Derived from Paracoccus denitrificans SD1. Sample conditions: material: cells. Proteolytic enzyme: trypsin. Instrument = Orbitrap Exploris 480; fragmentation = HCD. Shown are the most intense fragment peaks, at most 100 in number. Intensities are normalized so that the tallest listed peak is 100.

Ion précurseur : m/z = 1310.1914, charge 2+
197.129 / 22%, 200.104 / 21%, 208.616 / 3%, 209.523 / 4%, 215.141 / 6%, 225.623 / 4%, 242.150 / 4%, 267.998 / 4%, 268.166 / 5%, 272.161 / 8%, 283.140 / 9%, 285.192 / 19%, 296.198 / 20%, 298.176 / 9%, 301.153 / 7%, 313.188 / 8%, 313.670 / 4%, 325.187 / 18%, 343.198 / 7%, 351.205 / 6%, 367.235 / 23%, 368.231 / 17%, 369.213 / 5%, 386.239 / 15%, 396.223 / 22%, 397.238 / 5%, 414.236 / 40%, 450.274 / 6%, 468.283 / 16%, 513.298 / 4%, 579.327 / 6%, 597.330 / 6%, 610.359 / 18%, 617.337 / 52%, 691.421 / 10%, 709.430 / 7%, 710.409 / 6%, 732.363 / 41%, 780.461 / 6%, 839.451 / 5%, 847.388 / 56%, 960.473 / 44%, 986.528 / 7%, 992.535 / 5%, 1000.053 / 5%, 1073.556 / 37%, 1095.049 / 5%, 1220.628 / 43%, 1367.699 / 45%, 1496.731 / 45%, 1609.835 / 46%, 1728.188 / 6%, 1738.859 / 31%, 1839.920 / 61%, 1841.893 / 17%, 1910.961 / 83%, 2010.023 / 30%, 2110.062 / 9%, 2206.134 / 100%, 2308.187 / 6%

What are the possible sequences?
1. AAGLTPVVATELEFFLIDDSGGQLR | 99%

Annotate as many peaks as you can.
617.337 y6, 732.363 y7, 847.388 y8, 960.473 y9, 1073.556 y10, 1220.628 y11, 1367.699 y12, 1496.731 y13, 1609.835 y14, 1738.859 y15, 1839.920 y16, 1910.961 y17, 2010.023 y18, 2206.134 y20, 200.104 b3, 313.188 b4, 414.236 b5, 610.359 b7, 709.430 b8, 780.461 b9, 1095.049 y20-NH3++, 396.223 b5-H2O, 691.421 b8-H2O, 992.535 b11-H2O, 285.192 a4, 386.239 a5, 197.129 int(PV), 215.141 int(LT), 242.150 int(QL), 272.161 int(GLT), 296.198 int(PVV), 298.176 int(TPV), 343.198 int(AGLT), 367.235 int(PVVA), 369.213 int(GLTP), 468.283 int(PVVAT), 597.330 int(PVVATE)